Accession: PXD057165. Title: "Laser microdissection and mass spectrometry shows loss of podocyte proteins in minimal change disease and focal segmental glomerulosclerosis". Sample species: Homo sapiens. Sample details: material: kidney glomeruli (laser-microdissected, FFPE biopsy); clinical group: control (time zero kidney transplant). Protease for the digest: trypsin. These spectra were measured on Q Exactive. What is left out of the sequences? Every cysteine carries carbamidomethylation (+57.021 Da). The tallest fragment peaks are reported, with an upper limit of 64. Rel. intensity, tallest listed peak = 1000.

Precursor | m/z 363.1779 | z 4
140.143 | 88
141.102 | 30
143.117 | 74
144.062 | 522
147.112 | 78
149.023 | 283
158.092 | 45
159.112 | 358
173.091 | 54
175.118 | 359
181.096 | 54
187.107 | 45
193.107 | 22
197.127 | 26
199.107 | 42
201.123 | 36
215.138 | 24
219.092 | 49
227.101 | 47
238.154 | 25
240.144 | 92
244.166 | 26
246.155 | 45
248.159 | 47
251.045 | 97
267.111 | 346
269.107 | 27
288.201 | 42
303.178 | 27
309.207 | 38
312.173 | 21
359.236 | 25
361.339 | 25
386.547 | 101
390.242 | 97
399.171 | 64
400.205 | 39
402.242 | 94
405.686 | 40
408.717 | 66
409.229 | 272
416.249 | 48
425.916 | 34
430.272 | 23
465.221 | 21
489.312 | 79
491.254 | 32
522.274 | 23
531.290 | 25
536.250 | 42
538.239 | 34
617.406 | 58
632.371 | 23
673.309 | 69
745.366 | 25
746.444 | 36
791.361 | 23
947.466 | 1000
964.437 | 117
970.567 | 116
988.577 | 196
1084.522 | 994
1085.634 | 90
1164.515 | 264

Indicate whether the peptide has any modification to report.
Modifications to report: none.

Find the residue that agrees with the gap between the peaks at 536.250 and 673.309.
Spacing 137.059 -> histidine (H), residue mass 137.059.

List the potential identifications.
#1 VSVAEGPHHAGCTK: 99%

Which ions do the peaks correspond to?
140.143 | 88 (unassigned)
141.102 | 30 (unassigned)
143.117 | 74 (unassigned)
144.062 | 522 (unassigned)
147.112 | 78 (y1)
149.023 | 283 (unassigned)
158.092 | 45 (unassigned)
159.112 | 358 (a2)
173.091 | 54 (unassigned)
175.118 | 359 (unassigned)
181.096 | 54 (unassigned)
187.107 | 45 (b2)
193.107 | 22 (unassigned)
197.127 | 26 (unassigned)
199.107 | 42 (unassigned)
201.123 | 36 (unassigned)
215.138 | 24 (unassigned)
219.092 | 49 (unassigned)
227.101 | 47 (unassigned)
238.154 | 25 (unassigned)
240.144 | 92 (unassigned)
244.166 | 26 (unassigned)
246.155 | 45 (unassigned)
248.159 | 47 (y2)
251.045 | 97 (unassigned)
267.111 | 346 (unassigned)
269.107 | 27 (unassigned)
288.201 | 42 (unassigned)
303.178 | 27 (unassigned)
309.207 | 38 (unassigned)
312.173 | 21 (unassigned)
359.236 | 25 (unassigned)
361.339 | 25 (unassigned)
386.547 | 101 (unassigned)
390.242 | 97 (unassigned)
399.171 | 64 (unassigned)
400.205 | 39 (unassigned)
402.242 | 94 (unassigned)
405.686 | 40 (y7^2)
408.717 | 66 (unassigned)
409.229 | 272 (unassigned)
416.249 | 48 (unassigned)
425.916 | 34 (unassigned)
430.272 | 23 (unassigned)
465.221 | 21 (unassigned)
489.312 | 79 (unassigned)
491.254 | 32 (unassigned)
522.274 | 23 (unassigned)
531.290 | 25 (unassigned)
536.250 | 42 (y5)
538.239 | 34 (y10-H2O^2)
617.406 | 58 (unassigned)
632.371 | 23 (unassigned)
673.309 | 69 (y6)
745.366 | 25 (unassigned)
746.444 | 36 (unassigned)
791.361 | 23 (unassigned)
947.466 | 1000 (unassigned)
964.437 | 117 (y9)
970.567 | 116 (unassigned)
988.577 | 196 (unassigned)
1084.522 | 994 (unassigned)
1085.634 | 90 (unassigned)
1164.515 | 264 (y11)

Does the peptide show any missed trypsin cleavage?
None were missed.

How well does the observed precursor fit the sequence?
Theoretical m/z = 363.1780, thus error = -0.4 ppm.

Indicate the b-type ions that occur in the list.
b2.

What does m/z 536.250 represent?
The peak at m/z 536.250 is the ion y5, which here means the last 5 residues (AGCTK), charge 1+.